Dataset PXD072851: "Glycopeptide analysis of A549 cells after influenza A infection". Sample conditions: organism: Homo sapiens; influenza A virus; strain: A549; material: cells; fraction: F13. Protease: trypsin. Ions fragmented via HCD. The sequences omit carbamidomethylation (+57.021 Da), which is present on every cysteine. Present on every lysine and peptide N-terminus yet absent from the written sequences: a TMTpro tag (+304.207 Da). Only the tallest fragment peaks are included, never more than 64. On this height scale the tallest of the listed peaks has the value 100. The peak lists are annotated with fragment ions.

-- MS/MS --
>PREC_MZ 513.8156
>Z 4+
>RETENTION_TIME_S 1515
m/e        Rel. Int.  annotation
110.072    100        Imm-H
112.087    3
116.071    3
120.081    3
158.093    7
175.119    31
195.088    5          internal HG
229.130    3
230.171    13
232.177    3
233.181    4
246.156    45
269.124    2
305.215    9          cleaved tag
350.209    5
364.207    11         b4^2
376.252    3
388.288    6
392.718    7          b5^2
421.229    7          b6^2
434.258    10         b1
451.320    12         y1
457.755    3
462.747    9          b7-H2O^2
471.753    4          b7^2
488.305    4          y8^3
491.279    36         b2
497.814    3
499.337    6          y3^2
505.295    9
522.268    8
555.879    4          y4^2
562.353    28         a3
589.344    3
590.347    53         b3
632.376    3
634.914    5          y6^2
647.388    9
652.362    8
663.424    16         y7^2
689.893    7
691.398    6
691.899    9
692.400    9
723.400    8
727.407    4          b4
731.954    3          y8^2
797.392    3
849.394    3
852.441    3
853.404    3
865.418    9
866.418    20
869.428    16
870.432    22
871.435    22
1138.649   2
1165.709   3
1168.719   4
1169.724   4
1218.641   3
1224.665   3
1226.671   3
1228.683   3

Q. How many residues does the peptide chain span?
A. 11 amino acid residues.

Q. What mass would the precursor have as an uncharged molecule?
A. Neutral mass = 4 × (m/z − 1.00728) = 2051.233 Da.

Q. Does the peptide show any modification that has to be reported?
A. None to report.

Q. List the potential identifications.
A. EGVHGGTLNKK
Confidence: confident, 99%
Other candidates: none